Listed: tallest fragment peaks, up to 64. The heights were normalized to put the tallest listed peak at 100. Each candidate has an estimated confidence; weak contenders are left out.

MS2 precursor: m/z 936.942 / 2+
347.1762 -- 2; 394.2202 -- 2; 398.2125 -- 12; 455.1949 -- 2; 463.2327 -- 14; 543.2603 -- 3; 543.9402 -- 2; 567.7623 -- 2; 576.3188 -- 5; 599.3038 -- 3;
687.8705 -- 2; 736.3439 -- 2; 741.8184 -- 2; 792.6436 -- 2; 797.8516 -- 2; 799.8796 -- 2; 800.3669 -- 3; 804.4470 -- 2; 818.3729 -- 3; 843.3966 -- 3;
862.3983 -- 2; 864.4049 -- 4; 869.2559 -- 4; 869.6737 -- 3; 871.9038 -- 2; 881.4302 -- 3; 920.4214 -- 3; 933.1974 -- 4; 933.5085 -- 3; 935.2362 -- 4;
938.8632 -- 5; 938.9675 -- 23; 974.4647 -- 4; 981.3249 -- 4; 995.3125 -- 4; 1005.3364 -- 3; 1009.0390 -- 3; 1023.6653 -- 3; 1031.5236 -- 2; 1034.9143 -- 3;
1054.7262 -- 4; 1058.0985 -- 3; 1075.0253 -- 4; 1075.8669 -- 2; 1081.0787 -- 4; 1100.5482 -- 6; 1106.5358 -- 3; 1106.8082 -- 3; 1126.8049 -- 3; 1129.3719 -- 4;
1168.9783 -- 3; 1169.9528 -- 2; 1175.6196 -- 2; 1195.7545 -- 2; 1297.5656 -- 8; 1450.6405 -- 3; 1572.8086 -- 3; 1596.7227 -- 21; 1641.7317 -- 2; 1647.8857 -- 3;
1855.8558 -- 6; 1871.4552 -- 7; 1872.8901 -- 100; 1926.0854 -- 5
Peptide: YLWLC[Carbamidomethyl]YNGEIYNHK (confidence 90%)
Modified residues: carbamidomethylation on C5 | Formula: C88H121N21O23S | Monoisotopic mass: 1871.8665 Da | Share of listed intensity explained: 19% | Bond coverage: 6 of 13 | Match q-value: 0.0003 | Protein: Asparagine synthetase [glutamine-hydrolyzing] (Asns, Q61024) | Order not shown by the fragments: Y1-L2, N7-Y11, N12-K14
Fragment matches:
* 398.2125 = y3
* 463.2327 = b3
* 576.3188 = b4
* 736.3439 = b5
* 843.3966 = y7-17
* 974.4647 = y8
* 1297.5656 = y10
* 1596.7227 = y12

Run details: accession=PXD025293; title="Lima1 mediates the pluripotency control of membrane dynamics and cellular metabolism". The biological source of the sample is Mus musculus. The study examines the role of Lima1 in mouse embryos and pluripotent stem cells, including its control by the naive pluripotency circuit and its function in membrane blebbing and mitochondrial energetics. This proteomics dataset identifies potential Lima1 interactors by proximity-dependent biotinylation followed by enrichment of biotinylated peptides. Sample conditions: treatment: proximity-dependent biotinylation of Lima1 interactors; extract: anti-biotin antibody enrichment of biotinylated peptides. Enzymatic digestion was performed using trypsin. The instrument was timsTOF Pro. These are deconvoluted peaks, so an ion of higher charge, the precursor included, can appear at its 1+ m/z.